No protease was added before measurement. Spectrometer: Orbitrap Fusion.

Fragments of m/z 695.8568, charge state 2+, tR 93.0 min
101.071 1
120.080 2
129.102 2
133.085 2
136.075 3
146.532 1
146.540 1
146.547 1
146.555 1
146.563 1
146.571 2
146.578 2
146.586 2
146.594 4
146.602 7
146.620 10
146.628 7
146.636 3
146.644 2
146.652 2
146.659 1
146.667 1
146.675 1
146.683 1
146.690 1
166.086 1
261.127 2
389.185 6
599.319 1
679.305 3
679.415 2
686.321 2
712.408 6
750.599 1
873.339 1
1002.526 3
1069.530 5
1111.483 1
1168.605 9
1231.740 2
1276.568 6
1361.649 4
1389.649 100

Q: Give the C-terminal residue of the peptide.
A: F (phenylalanine).

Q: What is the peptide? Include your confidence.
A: M[Oxidation]LQPLLDNQVGF
ID confidence: 99%

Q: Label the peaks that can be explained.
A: 1168.605 = b10 | 712.408 = b6 | 389.185 = b3 | 1069.530 = b9 | 679.305 = y6 | 1002.526 = y9 | 120.080 = immonium F | 261.127 = b2 | 599.319 = b5 | 101.071 = immonium Q | 166.086 = y1